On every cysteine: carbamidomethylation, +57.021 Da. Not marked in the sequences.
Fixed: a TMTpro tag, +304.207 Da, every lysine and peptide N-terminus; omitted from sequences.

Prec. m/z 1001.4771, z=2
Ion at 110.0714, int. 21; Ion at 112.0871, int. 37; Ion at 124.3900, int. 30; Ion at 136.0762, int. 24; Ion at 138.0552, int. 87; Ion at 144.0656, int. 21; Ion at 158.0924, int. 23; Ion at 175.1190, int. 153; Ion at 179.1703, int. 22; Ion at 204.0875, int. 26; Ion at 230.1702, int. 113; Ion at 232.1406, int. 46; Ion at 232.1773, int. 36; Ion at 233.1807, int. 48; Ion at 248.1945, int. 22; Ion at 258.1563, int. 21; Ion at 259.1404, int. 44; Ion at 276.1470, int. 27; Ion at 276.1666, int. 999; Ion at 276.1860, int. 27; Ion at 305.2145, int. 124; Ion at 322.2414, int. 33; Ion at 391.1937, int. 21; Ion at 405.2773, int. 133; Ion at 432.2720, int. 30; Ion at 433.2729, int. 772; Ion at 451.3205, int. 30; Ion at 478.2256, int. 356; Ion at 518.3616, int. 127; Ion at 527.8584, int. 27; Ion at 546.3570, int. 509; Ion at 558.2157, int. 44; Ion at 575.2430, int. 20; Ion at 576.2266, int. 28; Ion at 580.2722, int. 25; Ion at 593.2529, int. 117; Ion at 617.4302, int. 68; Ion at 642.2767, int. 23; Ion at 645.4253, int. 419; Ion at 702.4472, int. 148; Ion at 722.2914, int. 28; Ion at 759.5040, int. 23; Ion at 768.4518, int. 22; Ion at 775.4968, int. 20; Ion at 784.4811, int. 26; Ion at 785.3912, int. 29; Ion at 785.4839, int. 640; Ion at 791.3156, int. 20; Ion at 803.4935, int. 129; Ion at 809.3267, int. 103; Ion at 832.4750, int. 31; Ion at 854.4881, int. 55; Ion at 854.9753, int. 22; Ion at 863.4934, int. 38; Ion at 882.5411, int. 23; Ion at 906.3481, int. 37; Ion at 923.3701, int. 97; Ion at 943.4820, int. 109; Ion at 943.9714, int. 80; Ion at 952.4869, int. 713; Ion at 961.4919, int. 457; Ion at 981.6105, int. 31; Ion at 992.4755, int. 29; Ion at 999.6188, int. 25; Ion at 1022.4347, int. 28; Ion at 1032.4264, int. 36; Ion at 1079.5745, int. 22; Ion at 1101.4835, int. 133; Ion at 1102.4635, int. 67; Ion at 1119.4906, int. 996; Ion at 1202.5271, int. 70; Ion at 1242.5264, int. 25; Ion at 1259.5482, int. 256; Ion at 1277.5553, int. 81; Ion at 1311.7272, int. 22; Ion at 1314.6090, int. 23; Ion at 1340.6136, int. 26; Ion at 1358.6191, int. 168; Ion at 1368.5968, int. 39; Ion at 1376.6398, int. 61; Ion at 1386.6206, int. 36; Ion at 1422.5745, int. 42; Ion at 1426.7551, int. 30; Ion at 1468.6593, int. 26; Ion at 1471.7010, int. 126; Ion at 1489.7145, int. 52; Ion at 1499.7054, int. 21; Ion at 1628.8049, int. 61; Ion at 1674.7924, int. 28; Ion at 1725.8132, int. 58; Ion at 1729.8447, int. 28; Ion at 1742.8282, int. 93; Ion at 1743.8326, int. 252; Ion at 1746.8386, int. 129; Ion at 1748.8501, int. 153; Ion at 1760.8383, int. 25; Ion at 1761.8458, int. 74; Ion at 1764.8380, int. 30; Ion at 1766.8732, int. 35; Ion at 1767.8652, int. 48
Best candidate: QIVGT[Phospho]PVNSEDSDTR (confidence 0.99)
PTMs: phosphorylation on T5
Molecular formula: C73[13C]7H134N21[15N]2O34P
Protein: Deoxynucleotidyltransferase terminal-interacting protein 2 (DNTTIP2, Q5QJE6)
Protein's organism: Homo sapiens
Measured neutral mass: 2000.940 Da
Peak labels: 112.0871 = immonium R-17; 158.0924 = y1-17; 175.1190 = y1; 258.1563 = y2-18; 259.1404 = y2-17; 276.1666 = y2; 305.2145 = tag ion; 391.1937 = y3; 405.2773 = a1; 433.2729 = b1; 478.2256 = y4; 518.3616 = a2; 546.3570 = b2; 575.2430 = y5-18; 576.2266 = y5-17; 593.2529 = y5; 617.4302 = a3; 642.2767 = int PVNSED; 645.4253 = b3; 702.4472 = b4; 722.2914 = y6; 785.4839 = b5-98; 791.3156 = y7-18; 809.3267 = y7; 882.5411 = b6-98; 906.3481 = y8-17; 923.3701 = y8; 952.4869 = parent-98^2; 981.6105 = b7-98; 992.4755 = parent-18^2; 1022.4347 = y9; 1079.5745 = b7; 1101.4835 = y10-18; 1102.4635 = y10-17; 1119.4906 = y10; 1202.5271 = y11-98; 1259.5482 = y12-98; 1311.7272 = b10-98; 1358.6191 = y13-98; 1426.7551 = b11-98; 1471.7010 = y14-98; 1628.8049 = b13-98; 1729.8447 = b14-98

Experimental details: The sample was obtained from Homo sapiens. Conditions of this sample: strain: HEC-50B; material: cells; time: 12 days culture; extract: phosphopeptides (Fe-NTA enrichment); mixed conditions: wild type and MAPK14 knockout, 2D monolayer and 3D spheroid; fraction: 4. The proteins had been digested by trypsin. How were the spectra acquired? On Orbitrap Exploris 480, using HCD.